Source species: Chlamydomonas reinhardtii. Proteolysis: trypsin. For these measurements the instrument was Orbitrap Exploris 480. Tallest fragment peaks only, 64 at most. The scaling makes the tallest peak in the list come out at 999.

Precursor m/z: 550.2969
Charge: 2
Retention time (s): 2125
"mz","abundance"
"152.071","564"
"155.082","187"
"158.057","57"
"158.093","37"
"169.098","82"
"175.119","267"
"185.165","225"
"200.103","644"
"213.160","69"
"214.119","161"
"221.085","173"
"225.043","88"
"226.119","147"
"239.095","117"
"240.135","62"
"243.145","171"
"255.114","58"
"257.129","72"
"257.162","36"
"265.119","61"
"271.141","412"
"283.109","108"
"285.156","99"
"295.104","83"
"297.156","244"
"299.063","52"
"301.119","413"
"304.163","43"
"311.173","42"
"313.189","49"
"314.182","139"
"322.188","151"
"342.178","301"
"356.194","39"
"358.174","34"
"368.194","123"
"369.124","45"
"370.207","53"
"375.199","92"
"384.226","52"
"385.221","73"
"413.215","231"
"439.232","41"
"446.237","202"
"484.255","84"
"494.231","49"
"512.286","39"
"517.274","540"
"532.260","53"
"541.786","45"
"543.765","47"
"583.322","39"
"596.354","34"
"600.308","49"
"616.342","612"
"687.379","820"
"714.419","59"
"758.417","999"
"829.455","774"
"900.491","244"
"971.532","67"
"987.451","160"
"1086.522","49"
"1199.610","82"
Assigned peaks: 175.119 -> y1, 304.163 -> y2, 375.199 -> y3, 446.237 -> y4, 517.274 -> y5, 616.342 -> y6, 687.379 -> y7, 758.417 -> y8, 829.455 -> y9, 900.491 -> y10, 971.532 -> y11, 200.103 -> b3, 271.141 -> b4, 342.178 -> b5, 413.215 -> b6, 484.255 -> b7, 583.322 -> b8, 158.093 -> y1-NH3, 358.174 -> y3-NH3, 243.145 -> a4, 314.182 -> a5, 385.221 -> a6, 541.786 -> prec-NH3^2+, 214.119 -> int. AAA, 285.156 -> int. AAAA, 313.189 -> int. AAAV
Sequence: GAAAAAAVAAAER
ID confidence: confident, 99%
Other contenders: none found
Modifications: none; Precursor error: +1.0 ppm; Bond coverage: 11 of 12; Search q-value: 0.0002; Protein match: RCK N-terminal domain-containing protein (CHLRE_16g687450v5, A0A2K3CUL6); Residues: 668-680; Taxon: Chlamydomonas reinhardtii; Order taken from the database: G1-A2